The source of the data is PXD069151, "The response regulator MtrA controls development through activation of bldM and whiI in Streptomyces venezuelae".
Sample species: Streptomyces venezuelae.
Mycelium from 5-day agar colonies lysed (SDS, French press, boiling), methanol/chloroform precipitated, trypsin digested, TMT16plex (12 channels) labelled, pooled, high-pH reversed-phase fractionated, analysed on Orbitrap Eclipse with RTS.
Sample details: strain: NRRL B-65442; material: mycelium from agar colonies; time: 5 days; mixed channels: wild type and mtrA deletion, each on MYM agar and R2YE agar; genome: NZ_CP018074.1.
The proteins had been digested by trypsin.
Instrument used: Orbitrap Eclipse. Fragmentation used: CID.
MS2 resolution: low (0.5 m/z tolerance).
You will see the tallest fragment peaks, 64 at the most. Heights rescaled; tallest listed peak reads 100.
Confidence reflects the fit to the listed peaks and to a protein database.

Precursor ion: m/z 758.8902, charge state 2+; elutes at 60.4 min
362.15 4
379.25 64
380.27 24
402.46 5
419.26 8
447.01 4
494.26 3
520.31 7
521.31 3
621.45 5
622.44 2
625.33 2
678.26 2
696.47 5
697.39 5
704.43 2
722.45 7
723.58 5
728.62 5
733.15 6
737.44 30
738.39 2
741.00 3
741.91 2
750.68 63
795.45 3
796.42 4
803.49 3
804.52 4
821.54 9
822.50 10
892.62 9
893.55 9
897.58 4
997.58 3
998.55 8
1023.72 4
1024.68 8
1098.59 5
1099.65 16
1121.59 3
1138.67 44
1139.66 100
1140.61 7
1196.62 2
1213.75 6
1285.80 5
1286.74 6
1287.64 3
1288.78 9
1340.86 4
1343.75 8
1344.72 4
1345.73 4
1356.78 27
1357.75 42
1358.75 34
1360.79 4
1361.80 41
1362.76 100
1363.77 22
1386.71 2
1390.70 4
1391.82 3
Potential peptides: {"(+304.21)-NTTTVAMDFGR": "99%"}
PTMs: a TMTpro tag on the N-terminus
Formula: C58[13C]7H106N16[15N]2O21S
Calculated monoisotopic mass: 1515.7676 Da
Mass error: -1.2 ppm
Share of listed intensity explained: 24%
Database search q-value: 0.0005
Protein's organism: Streptomyces venezuelae
Observed mass: 1515.766 Da
Residues the ladder does not order: G10-R11
Fragment annotation: {"y(3)-17": 362.15, "y(3)": 379.25, "b(1)": 419.26, "y(4)": 494.26, "b(2)": 520.31, "b(2) M+1": 521.31, "b(3)": 621.45, "b(3) M+1": 622.44, "y(5)": 625.33, "y(6)-18": 678.26, "y(6)": 696.47, "b(4)-18": 704.43, "b(4)": 722.45, "y(7)": 795.45, "b(5)-18": 803.49, "b(5)-17": 804.52, "b(5)": 821.54, "b(6)": 892.62, "y(9)": 997.58, "b(7)": 1023.72, "y(10)": 1098.59, "b(8)-17": 1121.59, "b(8)": 1138.67, "b(9)": 1285.80}